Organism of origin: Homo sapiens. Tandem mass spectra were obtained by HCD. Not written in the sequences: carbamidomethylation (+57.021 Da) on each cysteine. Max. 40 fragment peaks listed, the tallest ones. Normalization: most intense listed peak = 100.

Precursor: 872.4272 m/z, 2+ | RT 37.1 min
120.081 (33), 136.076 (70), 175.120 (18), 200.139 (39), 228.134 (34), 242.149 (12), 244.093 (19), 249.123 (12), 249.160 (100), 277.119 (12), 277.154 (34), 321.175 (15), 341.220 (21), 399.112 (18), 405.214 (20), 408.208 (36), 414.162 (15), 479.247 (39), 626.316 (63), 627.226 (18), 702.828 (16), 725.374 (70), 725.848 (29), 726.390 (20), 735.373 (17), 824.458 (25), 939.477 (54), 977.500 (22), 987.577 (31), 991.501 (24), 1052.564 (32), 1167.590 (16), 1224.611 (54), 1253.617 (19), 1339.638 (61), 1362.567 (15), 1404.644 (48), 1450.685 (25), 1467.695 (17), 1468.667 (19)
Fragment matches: 321.175 y3; 408.208 y4; 479.247 y5; 626.316 y6; 824.458 y8; 939.477 y9; 1052.564 y10; 1167.590 y11; 1224.611 y12; 1339.638 y13; 1467.695 y14; 277.154 b2; 405.214 b3; 249.160 a2; 242.149 internal LQ; 244.093 internal QD; 120.081 Imm-F; 136.076 Imm-Y
Ranking:
  YLQDGDLDVVFASSSK (prob. 0.99)
Modified residues: none | Molecular formula: C77H118N18O28 | Error: +2.0 ppm | Matched intensity: 56% | Backbone bonds with an ion: 11 of 15 | Source protein: Cation-independent mannose-6-phosphate receptor (IGF2R, P11717) | Residues: 2216-2231 | Neutral mass: 1742.840 Da | Residues the ladder does not order: Y1-L2, S14-K16